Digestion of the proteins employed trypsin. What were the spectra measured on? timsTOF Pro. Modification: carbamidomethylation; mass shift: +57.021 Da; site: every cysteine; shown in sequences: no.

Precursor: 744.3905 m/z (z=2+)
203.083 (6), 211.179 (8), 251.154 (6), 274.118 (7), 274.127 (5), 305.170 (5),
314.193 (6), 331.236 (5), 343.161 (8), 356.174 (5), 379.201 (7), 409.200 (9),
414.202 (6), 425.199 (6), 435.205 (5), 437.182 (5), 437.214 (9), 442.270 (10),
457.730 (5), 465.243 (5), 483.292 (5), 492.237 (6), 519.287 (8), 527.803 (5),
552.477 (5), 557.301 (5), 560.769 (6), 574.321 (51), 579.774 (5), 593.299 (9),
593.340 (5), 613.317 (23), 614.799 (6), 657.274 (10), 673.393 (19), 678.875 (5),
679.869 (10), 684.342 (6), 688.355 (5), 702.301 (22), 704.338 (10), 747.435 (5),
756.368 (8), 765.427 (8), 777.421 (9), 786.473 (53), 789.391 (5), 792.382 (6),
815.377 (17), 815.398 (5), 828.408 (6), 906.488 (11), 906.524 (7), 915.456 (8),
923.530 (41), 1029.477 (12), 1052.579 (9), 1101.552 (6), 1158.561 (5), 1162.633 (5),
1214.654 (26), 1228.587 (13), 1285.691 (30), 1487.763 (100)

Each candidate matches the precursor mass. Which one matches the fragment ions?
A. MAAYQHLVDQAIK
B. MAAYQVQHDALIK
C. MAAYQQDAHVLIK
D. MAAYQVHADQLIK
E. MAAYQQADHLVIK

Answer: A
Matching the b and y ions to the spectrum gives 17 for A, 10 for B, 9 for C, 9 for D and 9 for E.

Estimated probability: 0.99
Ion assignments: 203.083 = b2+ | 274.118 = b3+ | 331.236 = y3+ | 343.161 = VDQ internal | 437.182 = b4+ | 442.270 = y4-NH3+ | 457.730 = b8++ | 465.243 = HLVD internal | 557.301 = y5-NH3+ | 574.321 = y5+ | 614.799 = b11++ | 673.393 = y6+ | 678.875 = y12++ | 702.301 = b6+ | 786.473 = y7+ | 815.377 = b7+ | 906.488 = y8-NH3+ | 923.530 = y8+ | 1029.477 = b9+ | 1214.654 = y10+ | 1228.587 = b11+ | 1285.691 = y11+ | 1487.763 = precursor+